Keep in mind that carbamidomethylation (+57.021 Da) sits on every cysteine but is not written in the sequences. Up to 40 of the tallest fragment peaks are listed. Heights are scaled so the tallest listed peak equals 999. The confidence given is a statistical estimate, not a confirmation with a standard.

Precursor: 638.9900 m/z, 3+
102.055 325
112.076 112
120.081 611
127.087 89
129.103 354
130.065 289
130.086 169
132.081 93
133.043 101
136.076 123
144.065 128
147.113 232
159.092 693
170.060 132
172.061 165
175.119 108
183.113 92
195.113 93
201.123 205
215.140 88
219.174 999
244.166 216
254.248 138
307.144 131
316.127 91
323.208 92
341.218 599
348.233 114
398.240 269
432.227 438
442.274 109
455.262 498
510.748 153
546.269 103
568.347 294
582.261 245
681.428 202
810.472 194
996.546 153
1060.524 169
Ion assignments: y1 +K 147.11, y2 +P 244.17, y3 +P 341.22, y4 +G 398.24, y5 +G 455.26, y6 +I 568.35, y7 +L 681.43, y8 +E 810.47, y9 +W 996.55, y1-H2O 129.10, y1-NH3 130.09, y3-H2O 323.21, int. PP 195.11, int. WE 316.13, imm E 102.06, imm F 120.08, imm W 159.09
Hits:
1) VSNDN(deam)QFLWELIGGPPK [low]
2) VSN(deam)DNQFLWELIGGPPK [very low]
3) VSNDNQ(deam)FLWELIGGPPK [very low]
These differ only in where the modification sits.
Source protein: Thrombospondin-2 (THBS2, P35442)

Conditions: The sample originates from Homo sapiens. The sample: material: cell culture supernatant; extract: secreted protein fraction; treatment: interleukin 1-beta; method: data-dependent LC-MS/MS, Q Exactive, label-free. The protein sample was treated with trypsin for digestion. Dissociation method: HCD.